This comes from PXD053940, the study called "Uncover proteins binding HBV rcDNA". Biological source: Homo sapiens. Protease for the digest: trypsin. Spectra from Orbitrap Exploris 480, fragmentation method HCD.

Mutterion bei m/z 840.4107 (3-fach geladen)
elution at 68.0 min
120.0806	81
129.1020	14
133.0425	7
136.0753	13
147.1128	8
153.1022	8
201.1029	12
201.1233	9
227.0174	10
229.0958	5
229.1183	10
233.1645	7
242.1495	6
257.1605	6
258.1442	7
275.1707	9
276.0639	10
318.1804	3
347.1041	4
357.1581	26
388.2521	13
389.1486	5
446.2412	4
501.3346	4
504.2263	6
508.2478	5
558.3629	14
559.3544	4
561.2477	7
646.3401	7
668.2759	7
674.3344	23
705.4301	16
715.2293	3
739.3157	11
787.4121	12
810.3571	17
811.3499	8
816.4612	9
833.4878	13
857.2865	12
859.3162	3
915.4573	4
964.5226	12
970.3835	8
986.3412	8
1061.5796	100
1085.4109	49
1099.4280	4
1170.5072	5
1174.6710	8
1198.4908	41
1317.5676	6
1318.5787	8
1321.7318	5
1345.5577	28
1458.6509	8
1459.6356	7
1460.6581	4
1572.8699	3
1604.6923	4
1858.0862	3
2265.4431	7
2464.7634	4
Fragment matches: 147.1128 y1, 275.1707 y2, 388.2521 y3, 501.3346 y4, 558.3629 y5, 705.4301 y6, 833.4878 y7, 964.5226 y8, 1061.5796 y9, 1174.6710 y10, 1321.7318 y11, 229.1183 b2, 508.2478 b5, 668.2759 b6, 739.3157 b7, 810.3571 b8, 970.3835 b9, 1085.4109 b10, 1198.4908 b11, 1345.5577 b12, 1458.6509 b13, 129.1020 y1-H2O, 257.1605 y2-H2O, 258.1442 y2-NH3, 816.4612 y7-NH3, 201.1233 a2, 1170.5072 a11, 1317.5676 a12, 242.1495 int. IQ, 276.0639 int. C[+57.0215]D, 318.1804 int. FGI, 347.1041 int. AC[+57.0215]D, 357.1581 int. PMQ, 389.1486 int. C[+57.0215]DL, 446.2412 int. QFGI, 504.2263 int. PMQF, 561.2477 int. PMQFG, 674.3344 int. PMQFGI, 120.0806 Imm-F, 133.0425 Imm-C(cam), 1318.5787 a12 iso1
Proposed peptides:
1) VEAAHC[+57.0215]AAC[+57.0215]DLFIPMQFGIIQK (high, 99%)
Error: -2.7 ppm
Share of listed intensity explained: 81%
Bonds covered: 18 of 21
Protein match: A-kinase anchor protein 8-like (AKAP8L, Q9ULX6)
Neutral mass: 2518.210 Da